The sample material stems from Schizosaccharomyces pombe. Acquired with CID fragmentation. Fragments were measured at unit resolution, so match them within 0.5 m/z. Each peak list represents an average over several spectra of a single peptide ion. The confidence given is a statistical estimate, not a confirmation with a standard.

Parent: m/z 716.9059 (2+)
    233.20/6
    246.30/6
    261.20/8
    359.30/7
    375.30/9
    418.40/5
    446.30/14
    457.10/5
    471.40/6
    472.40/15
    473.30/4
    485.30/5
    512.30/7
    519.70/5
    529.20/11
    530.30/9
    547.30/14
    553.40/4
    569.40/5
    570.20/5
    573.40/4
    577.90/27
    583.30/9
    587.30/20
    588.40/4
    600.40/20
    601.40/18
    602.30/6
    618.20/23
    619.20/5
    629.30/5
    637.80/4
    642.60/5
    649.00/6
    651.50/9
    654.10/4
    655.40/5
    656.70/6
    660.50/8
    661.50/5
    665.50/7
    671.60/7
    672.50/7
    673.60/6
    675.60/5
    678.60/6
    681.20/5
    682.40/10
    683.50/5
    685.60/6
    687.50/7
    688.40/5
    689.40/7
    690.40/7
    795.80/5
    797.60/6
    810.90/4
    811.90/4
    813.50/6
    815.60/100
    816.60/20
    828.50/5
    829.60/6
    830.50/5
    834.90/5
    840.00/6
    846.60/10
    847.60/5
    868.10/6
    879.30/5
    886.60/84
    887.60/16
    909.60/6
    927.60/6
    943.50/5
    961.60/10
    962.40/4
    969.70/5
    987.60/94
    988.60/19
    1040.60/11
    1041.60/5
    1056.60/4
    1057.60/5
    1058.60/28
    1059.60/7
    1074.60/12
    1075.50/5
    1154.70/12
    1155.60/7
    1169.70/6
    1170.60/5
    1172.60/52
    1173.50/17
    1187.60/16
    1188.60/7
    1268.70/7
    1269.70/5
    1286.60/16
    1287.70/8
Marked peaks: 233.20 = a2 | 246.30 = y2 | 261.20 = b2 | 359.30 = y3 | 375.30 = b3 | 418.40 = a4 | 446.30 = b4 | 472.40 = y4 | 473.30 = y4 isotope | 529.20 = b5-H2O | 547.30 = b5 | 569.40 = y5-H2O | 577.90 = y11-H2O++ | 587.30 = y5 | 588.40 = y5 isotope | 600.40 = b6-H2O | 618.20 = b6 | 619.20 = b6 isotope | 651.50 = y12-H2O++ | 660.50 = y12++ | 815.60 = y7 | 816.60 = y7 isotope | 828.50 = b8-H2O | 846.60 = b8 | 847.60 = b8 isotope | 886.60 = y8 | 887.60 = y8 isotope | 943.50 = b9-H2O | 961.60 = b9 | 962.40 = b9 isotope | 987.60 = y9 | 988.60 = y9 isotope | 1040.60 = y10-H2O | 1056.60 = b10-H2O | 1057.60 = b10-NH3 | 1058.60 = y10 | 1059.60 = y10 isotope | 1074.60 = b10 | 1075.50 = b10 isotope | 1154.70 = y11-H2O | 1169.70 = b11-H2O | 1172.60 = y11 | 1173.50 = y11 isotope | 1187.60 = b11 | 1188.60 = b11 isotope | 1268.70 = b12-H2O | 1286.60 = b12 | 1287.70 = b12 isotope
Putative peptide: LFNATAVEDLIVK
Est. probability: 99%
PTMs: none
Molecular formula: C66H109N15O20
Calculated mass: 1431.7973 Da
Explained intensity: 72%
Bond coverage: 11 of 12
Taxon: Schizosaccharomyces pombe
Residues the ladder does not order: V7-E8